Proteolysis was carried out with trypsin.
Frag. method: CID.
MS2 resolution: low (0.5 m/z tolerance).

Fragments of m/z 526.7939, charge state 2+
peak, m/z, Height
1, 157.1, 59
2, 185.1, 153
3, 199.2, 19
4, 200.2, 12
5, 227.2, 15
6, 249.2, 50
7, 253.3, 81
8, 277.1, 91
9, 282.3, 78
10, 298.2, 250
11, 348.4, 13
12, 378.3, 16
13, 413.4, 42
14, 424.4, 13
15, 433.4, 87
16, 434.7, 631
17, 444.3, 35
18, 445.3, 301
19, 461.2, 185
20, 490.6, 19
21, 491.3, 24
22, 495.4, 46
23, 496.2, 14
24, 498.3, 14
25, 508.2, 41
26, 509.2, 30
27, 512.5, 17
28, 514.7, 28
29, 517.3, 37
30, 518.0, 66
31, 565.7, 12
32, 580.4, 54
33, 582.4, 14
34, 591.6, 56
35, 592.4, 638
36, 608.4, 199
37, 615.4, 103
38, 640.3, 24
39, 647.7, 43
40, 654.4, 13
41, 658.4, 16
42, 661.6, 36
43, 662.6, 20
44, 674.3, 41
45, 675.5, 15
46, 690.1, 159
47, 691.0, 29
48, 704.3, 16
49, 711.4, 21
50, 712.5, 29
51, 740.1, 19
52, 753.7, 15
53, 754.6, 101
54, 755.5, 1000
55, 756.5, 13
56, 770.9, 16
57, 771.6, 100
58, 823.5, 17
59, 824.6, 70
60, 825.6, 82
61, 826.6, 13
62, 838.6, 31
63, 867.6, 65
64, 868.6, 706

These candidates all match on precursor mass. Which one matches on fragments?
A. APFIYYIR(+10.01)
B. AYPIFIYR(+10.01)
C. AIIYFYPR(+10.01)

The answer is C, AIIYFYPR(+10.01). Matched b and y fragment ions: 7 for A, 8 for B and 13 for C.

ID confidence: 99%
Peaks accounted for:
- 282.3: y2
- 445.3: y3
- 592.4: y4
- 755.5: y5
- 868.6: y6
- 434.7: y6²⁺
- 298.2: b3
- 461.2: b4
- 608.4: b5
- 771.6: b6
- 157.1: a2
- 433.4: a4
- 580.4: a5
- 185.1: y1 or b2
- 518.0: p-H2O²⁺
- 756.5: y5 iso1